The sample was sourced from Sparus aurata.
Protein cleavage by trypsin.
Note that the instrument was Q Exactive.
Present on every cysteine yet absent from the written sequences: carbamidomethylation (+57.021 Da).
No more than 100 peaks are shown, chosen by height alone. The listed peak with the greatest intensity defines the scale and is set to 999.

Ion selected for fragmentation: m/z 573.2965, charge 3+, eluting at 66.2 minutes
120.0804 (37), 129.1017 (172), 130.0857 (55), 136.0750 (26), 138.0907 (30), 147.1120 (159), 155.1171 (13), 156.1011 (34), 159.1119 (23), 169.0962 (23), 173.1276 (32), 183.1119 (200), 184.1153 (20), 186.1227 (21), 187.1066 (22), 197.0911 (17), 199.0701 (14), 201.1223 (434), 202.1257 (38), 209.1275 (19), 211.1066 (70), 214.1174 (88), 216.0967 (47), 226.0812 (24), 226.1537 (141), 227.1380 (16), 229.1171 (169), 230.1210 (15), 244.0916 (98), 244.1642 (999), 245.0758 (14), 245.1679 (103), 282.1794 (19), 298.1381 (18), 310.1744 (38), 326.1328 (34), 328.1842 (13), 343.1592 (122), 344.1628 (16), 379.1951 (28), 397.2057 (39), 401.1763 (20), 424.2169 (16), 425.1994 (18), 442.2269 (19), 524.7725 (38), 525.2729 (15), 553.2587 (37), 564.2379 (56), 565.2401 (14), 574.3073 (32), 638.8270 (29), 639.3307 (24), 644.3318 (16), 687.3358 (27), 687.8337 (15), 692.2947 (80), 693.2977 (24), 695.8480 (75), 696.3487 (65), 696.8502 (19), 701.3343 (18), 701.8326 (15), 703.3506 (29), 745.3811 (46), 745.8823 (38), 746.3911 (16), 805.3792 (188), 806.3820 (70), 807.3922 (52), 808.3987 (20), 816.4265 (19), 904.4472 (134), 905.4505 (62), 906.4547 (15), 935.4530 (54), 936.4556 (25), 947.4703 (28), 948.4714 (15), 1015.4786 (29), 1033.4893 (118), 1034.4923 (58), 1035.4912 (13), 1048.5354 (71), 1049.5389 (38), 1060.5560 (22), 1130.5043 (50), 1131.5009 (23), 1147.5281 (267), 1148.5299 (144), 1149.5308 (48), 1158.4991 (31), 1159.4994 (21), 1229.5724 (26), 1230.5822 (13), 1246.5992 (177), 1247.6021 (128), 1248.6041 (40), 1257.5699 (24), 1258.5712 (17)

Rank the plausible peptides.
EVVNEVLQYREDPK (0.99)

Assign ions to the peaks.
129.1017 is y1-H2O, 130.0857 is y1-NH3, 136.0750 is imm Y, 147.1120 is y1, 186.1227 is int. VN-CO, 201.1223 is a2, 202.1257 is a2 13C, 211.1066 is b2-H2O, 214.1174 is int. VN, 216.0967 is int. NE-CO, 226.0812 is int. NE-H2O, 226.1537 is y2-H2O, 227.1380 is y2-NH3, 229.1171 is b2, 230.1210 is b2 13C, 244.0916 is int. NE, 244.1642 is y2, 245.0758 is int. ED, 245.1679 is y2 13C, 310.1744 is b3-H2O, 328.1842 is b3, 343.1592 is int. VNE, 344.1628 is int. VNE 13C, 401.1763 is int. RED, 424.2169 is b4-H2O, 425.1994 is b4-NH3, 442.2269 is b4, 524.7725 is y8 2+, 525.2729 is y8 2+ 13C, 553.2587 is b5-H2O, 564.2379 is int. YRED, 565.2401 is int. YRED 13C, 638.8270 is y10 2+, 639.3307 is y10 2+ 13C, 644.3318 is y5, 687.3358 is y11-NH3 2+, 687.8337 is y11-NH3 2+ 13C, 695.8480 is y11 2+, 696.3487 is y11 2+ 13C, 696.8502 is y11 2+ 13C2, 745.3811 is y12 2+, 745.8823 is y12 2+ 13C, 935.4530 is y7, 936.4556 is y7 13C, 1048.5354 is y8, 1049.5389 is y8 13C

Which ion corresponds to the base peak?
The peak at m/z 244.1642 is y2: the last 2 residues (PK), charge 1+.

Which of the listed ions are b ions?
b2, b3 and b4.

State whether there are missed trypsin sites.
1: after R10.

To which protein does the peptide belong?
Periplakin (PPL, A0A671V0I1), residues 1291 to 1304.